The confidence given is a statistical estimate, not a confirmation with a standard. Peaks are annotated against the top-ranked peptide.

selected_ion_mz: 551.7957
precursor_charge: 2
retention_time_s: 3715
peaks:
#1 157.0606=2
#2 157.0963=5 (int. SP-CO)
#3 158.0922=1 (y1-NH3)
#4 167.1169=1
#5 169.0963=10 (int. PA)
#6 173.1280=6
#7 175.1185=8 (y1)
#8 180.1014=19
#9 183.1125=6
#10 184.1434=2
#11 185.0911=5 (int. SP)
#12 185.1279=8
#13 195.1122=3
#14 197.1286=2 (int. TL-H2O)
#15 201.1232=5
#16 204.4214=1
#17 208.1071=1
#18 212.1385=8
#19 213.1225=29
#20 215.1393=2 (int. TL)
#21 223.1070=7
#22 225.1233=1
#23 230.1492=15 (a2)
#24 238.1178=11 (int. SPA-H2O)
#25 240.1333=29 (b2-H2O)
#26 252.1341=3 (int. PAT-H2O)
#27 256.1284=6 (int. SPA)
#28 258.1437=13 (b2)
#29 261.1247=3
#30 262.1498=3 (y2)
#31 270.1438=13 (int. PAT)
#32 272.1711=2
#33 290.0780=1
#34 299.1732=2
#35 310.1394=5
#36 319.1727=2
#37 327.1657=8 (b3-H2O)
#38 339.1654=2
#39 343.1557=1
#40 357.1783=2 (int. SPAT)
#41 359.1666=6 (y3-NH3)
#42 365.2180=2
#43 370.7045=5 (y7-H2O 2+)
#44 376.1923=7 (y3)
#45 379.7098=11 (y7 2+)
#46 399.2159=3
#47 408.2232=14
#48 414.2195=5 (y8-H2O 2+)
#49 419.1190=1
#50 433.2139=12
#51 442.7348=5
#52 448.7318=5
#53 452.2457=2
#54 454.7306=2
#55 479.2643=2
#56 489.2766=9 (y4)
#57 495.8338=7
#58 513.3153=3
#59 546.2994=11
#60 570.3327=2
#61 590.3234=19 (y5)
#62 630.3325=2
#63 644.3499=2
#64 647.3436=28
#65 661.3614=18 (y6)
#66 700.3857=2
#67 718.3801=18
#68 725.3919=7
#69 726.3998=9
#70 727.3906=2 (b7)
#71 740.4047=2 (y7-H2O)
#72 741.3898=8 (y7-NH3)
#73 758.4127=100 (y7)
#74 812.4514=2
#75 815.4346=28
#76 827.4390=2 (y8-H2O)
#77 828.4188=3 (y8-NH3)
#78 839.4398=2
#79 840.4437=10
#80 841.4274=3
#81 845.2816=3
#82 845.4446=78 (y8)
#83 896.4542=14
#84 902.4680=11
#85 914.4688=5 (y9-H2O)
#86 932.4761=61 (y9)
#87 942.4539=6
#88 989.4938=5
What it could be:
1. [+57.0215]-LSSPATLNSR (0.65)
Observed mass: 1101.577 Da

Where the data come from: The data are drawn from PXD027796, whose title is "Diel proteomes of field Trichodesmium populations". The sample: organism: Trichodesmium; material: colonies of mixed morphology; setting: open ocean surface, subtropical Atlantic; extract: SDS protein extract, tryptic digest. Proteins were proteolysed with trypsin. Instrument | Q Exactive HF.